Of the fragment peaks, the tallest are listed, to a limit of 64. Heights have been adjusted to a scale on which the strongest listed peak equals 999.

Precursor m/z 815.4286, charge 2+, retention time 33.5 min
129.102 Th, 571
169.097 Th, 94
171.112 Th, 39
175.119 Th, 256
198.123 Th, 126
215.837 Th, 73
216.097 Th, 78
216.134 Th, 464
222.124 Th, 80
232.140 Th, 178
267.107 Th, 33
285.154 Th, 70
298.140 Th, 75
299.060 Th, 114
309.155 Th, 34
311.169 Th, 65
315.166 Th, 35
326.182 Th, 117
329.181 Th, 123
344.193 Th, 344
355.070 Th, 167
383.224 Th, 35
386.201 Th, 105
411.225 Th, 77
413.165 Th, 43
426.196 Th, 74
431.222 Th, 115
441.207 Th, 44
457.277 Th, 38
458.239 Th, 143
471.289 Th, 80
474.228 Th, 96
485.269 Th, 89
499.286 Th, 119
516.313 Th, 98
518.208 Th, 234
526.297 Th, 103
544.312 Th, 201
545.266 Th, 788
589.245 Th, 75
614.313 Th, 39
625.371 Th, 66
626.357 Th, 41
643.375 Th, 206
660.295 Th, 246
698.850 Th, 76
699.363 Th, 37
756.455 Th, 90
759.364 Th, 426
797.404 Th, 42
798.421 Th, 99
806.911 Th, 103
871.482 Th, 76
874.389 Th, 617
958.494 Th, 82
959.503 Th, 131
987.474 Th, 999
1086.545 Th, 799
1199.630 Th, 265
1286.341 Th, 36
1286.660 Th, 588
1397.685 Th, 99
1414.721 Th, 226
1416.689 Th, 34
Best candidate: SKQSLVLDVDSPEGR
Est. probability: 0.99
Modified residues: none; Monoisotopic mass: 1628.8370 Da; Precursor mass error: +3.5 ppm; Matched intensity: 74%; Bond coverage: 12 of 14; Organism: Frankia alni; Observed mass: 1628.843 Da; Order not shown by the fragments: S1-K2, P12-E13
Marked peaks: 175.119 = y(1), 198.123 = b(2)-18, 216.097 = int QS, 216.134 = b(2), 232.140 = y(2), 311.169 = int QSL-18, 326.182 = b(3)-18, 329.181 = int QSL, 344.193 = b(3), 431.222 = b(4), 441.207 = y(4)-17, 457.277 = int KQSL, 458.239 = y(4), 516.313 = a(5), 526.297 = b(5)-18, 544.312 = b(5), 545.266 = y(5), 625.371 = b(6)-18, 626.357 = b(6)-17, 643.375 = b(6), 660.295 = y(6), 698.850 = y(13)-18^2, 756.455 = b(7), 759.364 = y(7), 806.911 = prec-17^2, 871.482 = b(8), 874.389 = y(8), 987.474 = y(9), 1086.545 = y(10), 1199.630 = y(11), 1286.660 = y(12), 1397.685 = y(13)-17, 1414.721 = y(13)

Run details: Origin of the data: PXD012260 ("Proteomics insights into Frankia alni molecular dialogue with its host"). Biological source: Frankia alni ACN14a. Sample conditions: strain: ACN14a. The digesting enzyme was trypsin. Note that the instrument was Q Exactive.